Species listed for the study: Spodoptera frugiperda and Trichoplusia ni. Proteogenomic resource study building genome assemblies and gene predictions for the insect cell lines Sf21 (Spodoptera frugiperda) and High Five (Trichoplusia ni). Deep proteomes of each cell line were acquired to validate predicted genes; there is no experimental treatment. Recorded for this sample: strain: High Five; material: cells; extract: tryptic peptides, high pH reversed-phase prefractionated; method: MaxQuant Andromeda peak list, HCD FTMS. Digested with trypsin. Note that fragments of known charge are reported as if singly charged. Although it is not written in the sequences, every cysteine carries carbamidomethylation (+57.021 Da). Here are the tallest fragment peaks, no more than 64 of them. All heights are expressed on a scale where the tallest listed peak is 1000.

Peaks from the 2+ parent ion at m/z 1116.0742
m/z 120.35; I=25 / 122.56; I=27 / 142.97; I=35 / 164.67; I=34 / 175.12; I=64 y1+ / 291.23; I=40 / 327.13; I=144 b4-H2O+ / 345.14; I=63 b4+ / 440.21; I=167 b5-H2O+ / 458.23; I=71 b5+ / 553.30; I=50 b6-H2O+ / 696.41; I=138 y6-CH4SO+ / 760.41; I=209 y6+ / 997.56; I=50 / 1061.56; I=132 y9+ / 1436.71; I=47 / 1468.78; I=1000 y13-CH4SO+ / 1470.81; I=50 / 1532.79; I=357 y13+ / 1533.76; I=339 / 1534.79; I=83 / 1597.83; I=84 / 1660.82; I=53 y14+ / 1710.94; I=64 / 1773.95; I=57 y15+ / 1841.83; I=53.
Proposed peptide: GDATILQPTCITTVPLIM[Oxidation]DR (fairly high)
PTMs: oxidation on M18; Calculated mass: 2230.1337 Da; Mass error: +0.0 ppm; Backbone bonds with an ion: 7 of 19; Neutral mass: 2230.134 Da